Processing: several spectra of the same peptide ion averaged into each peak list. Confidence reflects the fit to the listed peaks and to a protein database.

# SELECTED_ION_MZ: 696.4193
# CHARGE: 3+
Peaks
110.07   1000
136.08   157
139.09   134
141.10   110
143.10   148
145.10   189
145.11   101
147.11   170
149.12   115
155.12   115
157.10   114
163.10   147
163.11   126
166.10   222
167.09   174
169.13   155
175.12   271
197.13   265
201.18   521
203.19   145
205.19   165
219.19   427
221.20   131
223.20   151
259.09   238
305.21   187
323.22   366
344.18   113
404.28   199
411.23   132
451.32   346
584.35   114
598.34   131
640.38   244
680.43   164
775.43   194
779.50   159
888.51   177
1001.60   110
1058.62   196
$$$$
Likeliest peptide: (+304.21)-VQENLIGHLVTQK(+304.21)
Est. probability: 99%
Also possible: none found
Mods: an iTRAQ 8-plex tag on the N-terminus and an iTRAQ 8-plex tag on K13
Calculated monoisotopic mass: 2086.2360 Da
Cleavages seen: 9 of 12
Source protein: Protein Syd (syd, P0A8U0)
Species: Escherichia coli
Residues the ladder does not order: Q2-N4, T11-Q12
Annotated peaks: 110.07 (imm(H)), 305.21 (cleaved tag), 404.28 (b(1)+), 451.32 (y(1)+), 598.34 (b(8)++), 680.43 (y(3)+), 775.43 (b(4)+), 779.50 (y(4)+), 888.51 (b(5)+), 1001.60 (b(6)+), 1058.62 (b(7)+)

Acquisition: Organism: Escherichia coli. Precursor fragmentation: HCD.